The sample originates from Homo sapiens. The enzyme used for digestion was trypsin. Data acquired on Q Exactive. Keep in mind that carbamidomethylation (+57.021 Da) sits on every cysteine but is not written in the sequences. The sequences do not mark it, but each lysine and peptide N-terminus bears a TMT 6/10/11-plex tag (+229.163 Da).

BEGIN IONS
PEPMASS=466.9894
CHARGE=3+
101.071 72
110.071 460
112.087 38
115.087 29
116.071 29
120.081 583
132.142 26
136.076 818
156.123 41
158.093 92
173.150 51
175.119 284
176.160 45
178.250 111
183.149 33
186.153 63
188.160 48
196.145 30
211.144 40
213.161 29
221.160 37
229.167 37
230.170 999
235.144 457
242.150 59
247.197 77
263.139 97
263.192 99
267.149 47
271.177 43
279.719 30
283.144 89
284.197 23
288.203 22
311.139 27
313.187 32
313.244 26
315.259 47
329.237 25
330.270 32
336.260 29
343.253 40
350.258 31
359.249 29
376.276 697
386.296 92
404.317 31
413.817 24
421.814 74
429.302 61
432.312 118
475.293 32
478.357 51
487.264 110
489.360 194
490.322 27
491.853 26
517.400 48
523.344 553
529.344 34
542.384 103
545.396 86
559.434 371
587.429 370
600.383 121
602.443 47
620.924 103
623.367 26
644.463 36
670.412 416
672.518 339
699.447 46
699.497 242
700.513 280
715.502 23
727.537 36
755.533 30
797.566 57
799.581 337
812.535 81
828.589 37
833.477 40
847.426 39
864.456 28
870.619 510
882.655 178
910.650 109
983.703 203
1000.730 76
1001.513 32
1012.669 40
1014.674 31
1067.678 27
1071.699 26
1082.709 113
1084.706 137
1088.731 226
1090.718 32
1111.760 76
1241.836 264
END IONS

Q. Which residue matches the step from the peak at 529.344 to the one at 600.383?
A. Observed 71.039, residue mass 71.037, matched to alanine (A).

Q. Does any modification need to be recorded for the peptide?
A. No reportable modification.

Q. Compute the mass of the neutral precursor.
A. From (m/z − 1.00728) × 3 we get 1397.946 Da.

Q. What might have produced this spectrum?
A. KLVALQLR
Assignment confidence: 99%
Lower-ranked matches: none

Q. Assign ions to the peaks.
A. 230.170 [intact tag], 870.619 [b4], 559.434 [a1], 587.429 [b1], 672.518 [a2], 799.581 [b3], 175.119 [y1], 700.513 [b2], 983.703 [b5], 600.383 [y5], 158.093 [y1-17], 812.535 [y7], 1111.760 [b6], 101.071 [Q immonium], 699.447 [y6], 271.177 [y2-17], 112.087 [R-17 immonium], 529.344 [y4], 313.187 [int(ALQ)], 284.197 [int(LVA)], 288.203 [y2]